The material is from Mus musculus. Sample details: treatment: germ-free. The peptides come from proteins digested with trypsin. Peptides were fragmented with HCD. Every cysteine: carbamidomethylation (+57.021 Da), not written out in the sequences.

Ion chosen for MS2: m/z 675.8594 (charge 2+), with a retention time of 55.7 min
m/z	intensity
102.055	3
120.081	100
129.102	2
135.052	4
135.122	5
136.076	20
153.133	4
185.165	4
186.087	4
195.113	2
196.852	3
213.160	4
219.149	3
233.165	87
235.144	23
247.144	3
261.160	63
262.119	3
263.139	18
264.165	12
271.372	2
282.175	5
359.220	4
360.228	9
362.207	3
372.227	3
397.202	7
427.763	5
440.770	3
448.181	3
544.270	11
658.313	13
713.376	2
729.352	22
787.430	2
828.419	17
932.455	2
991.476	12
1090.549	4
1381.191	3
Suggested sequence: FLVYVANFDEK[Label:13C(6)] (confidence 90%)
PTMs: a heavy SILAC label on K11; Molecular formula: C59[13C]6H93N13O18; Precursor mass error: +5.9 ppm; Intensity explained: 91%; Bond coverage: 9 of 10; Source protein: Rab GDP dissociation inhibitor beta (Gdi2, Q61598); Organism: Mus musculus; Neutral mass: 1349.704 Da; Order taken from the database: F1-L2
What each peak is: 153.133: y1, 282.175: y2, 397.202: y3, 544.270: y4, 658.313: y5, 729.352: y6, 828.419: y7, 991.476: y8, 1090.549: y9, 261.160: b2, 360.228: b3, 135.122: y1-H2O, 264.165: y2-H2O, 233.165: a2, 185.165: int LV-CO, 186.087: int AN, 213.160: int LV, 235.144: int VY-CO, 262.119: int NF, 263.139: int VY, 362.207: int VYV, 448.181: int ANFD, 102.055: Imm-E, 120.081: Imm-F, 136.076: Imm-Y